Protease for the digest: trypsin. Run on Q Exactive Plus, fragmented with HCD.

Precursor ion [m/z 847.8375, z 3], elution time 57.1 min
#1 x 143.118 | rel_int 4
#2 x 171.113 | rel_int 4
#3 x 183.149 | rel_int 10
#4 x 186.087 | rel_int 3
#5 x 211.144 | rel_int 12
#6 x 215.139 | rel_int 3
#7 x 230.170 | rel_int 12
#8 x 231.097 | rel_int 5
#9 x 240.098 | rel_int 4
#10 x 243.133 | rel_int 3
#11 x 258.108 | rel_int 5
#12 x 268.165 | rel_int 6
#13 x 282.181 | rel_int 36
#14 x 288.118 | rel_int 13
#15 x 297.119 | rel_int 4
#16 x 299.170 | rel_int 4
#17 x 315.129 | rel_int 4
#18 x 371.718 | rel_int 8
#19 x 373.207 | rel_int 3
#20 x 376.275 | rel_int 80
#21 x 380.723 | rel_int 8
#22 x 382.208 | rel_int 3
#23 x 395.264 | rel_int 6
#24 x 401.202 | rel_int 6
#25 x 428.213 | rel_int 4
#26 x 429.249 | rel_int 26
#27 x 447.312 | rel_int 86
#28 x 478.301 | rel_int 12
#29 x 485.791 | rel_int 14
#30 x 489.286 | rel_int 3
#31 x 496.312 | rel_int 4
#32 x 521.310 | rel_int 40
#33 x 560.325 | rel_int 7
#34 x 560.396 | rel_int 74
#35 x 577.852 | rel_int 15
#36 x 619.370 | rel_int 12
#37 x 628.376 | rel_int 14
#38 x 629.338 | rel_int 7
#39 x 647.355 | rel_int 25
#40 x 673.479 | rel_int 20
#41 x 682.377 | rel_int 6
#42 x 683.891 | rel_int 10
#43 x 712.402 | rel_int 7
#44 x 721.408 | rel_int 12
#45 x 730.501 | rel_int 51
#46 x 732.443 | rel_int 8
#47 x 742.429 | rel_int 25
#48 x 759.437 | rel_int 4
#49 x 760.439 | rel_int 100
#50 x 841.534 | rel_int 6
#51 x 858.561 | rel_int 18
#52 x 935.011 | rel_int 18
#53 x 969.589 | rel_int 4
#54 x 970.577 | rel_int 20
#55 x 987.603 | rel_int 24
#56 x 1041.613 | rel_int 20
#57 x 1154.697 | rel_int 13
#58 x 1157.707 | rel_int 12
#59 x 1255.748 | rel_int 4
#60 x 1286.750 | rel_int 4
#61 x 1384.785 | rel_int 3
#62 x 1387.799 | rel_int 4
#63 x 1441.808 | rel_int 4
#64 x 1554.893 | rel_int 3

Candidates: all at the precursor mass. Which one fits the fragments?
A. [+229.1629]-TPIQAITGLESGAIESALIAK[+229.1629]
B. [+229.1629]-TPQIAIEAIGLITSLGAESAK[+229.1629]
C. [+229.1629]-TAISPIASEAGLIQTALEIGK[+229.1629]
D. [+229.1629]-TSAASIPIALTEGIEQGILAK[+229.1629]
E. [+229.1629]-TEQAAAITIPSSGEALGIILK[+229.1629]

D fits best. Matches (b and y ions) = 4 for A, 2 for B, 2 for C, 21 for D and 2 for E.

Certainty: secure
Peaks accounted for: 376.28 y1, 447.31 y2, 560.40 y3, 673.48 y4, 730.50 y5, 858.56 y6, 987.60 y7, 1157.71 y9, 1286.75 y10, 1387.80 y11, 489.29 b3, 560.33 b4, 647.36 b5, 760.44 b6, 970.58 b8, 1041.61 b9, 1154.70 b10, 1255.75 b11, 1384.79 b12, 1441.81 b13, 1554.89 b14, 841.53 y6-NH3, 969.59 y7-H2O, 485.79 y7-NH3 2+, 742.43 b6-H2O, 732.44 a6, 143.12 internal GI-CO, 171.11 internal GI, 183.15 internal IP-CO, 186.09 internal QG, 211.14 internal IP, 215.14 internal LT, 231.10 internal TE, 240.10 internal EQ-H2O, 243.13 internal IE, 258.11 internal EQ, 282.18 internal PIA, 288.12 internal TEG, 297.12 internal EQG-H2O, 299.17 internal QGI, 315.13 internal EQG, 395.26 internal IPIA, 401.20 internal LTEG, 428.21 internal GIEQ, 496.31 internal PIALT, 230.17 intact tag